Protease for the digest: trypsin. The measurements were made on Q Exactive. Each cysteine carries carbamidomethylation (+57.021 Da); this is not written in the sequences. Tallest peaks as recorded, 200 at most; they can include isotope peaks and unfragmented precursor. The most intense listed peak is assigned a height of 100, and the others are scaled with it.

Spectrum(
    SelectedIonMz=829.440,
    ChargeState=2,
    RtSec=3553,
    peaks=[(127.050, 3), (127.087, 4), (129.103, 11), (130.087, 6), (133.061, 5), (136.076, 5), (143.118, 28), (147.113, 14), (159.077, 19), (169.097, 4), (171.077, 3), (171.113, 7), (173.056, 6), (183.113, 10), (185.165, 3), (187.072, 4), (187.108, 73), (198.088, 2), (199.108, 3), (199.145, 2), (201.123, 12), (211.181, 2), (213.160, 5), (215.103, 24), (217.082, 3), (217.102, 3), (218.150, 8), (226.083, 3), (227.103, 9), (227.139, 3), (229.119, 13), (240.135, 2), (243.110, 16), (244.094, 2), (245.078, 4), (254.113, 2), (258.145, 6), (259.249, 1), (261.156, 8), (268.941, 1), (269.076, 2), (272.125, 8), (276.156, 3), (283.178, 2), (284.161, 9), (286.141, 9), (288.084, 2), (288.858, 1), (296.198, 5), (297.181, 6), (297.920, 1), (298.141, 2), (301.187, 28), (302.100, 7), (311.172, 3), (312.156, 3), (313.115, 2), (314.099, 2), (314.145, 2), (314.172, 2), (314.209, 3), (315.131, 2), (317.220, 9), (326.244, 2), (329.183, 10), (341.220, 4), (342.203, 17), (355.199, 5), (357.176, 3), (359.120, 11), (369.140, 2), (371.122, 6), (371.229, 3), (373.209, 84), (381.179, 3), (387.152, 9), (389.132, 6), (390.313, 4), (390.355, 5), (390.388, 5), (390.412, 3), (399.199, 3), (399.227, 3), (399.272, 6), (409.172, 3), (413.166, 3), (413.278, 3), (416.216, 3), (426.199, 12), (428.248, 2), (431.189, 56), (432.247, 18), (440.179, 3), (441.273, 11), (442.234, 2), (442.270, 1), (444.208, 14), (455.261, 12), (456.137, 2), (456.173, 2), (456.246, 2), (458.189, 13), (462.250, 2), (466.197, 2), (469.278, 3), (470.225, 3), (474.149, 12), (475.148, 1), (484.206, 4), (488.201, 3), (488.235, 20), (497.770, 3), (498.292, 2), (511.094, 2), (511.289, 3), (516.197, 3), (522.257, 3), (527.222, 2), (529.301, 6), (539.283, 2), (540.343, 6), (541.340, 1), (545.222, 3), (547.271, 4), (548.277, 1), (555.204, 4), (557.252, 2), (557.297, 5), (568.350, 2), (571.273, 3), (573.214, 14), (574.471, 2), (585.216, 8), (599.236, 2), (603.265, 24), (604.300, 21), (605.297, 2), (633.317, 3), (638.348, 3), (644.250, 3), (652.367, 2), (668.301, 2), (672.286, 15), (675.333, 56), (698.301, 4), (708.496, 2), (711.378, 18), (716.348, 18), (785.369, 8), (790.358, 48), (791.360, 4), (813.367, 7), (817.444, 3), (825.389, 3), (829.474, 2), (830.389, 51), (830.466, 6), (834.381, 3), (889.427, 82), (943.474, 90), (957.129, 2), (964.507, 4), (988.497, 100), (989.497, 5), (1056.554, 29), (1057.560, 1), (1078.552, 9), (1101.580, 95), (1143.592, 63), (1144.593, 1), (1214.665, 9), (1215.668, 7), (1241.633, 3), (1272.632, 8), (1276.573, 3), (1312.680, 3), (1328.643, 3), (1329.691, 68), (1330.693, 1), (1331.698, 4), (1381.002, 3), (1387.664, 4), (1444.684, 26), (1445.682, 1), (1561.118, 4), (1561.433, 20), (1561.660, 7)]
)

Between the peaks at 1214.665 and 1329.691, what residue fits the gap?
The observed gap, 115.026, agrees with the residue mass of asparagine (N) with deamidation, 115.027.

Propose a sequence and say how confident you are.
SAGIN(+0.98)LIVVDAGDDVAK
Conf.: 0.99

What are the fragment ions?
y1+ 147.113
y2+ 218.150
y3+ 317.220
y4+ 432.247
y5+ 547.271
y6+ 604.300
y7+ 675.333
y8+ 790.358
y9+ 889.427
y10+ 988.497
y11+ 1101.580
y12+ 1214.665
y13+ 1329.691
b2+ 159.077
b4+ 329.183
b5+ 444.208
b6+ 557.297
y1-H2O+ 129.103
y1-NH3+ 130.087
y2-NH3+ 201.123
b3-H2O+ 198.088
b4-H2O+ 311.172
b5-H2O+ 426.199
b6-H2O+ 539.283
b7-H2O+ 652.367
a4+ 301.187
a5+ 416.216
a6+ 529.301
internal-DAG 244.094
internal-GIN(+0.98) 286.141
internal-GDD 288.084
internal-VVD 314.172
internal-LIV 326.244
internal-IN(+0.98)L 342.203
internal-AGIN(+0.98) 357.176
internal-DAGD 359.120
internal-GDDV 387.152
internal-GIN(+0.98)L 399.227
internal-N(+0.98)LIV 441.273
y5+ 13C 548.277
y8+ 13C 791.360
y10+ 13C 989.497
y12+ 13C 1215.668
y13+ 13C 1330.693

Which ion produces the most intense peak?
m/z 988.497 is y10+: the last 10 residues (VVDAGDDVAK), charge 1+.

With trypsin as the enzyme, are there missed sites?
None present.

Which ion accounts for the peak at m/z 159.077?
m/z 159.077 corresponds to b2+, i.e. the first 2 residues (SA), charge 1+.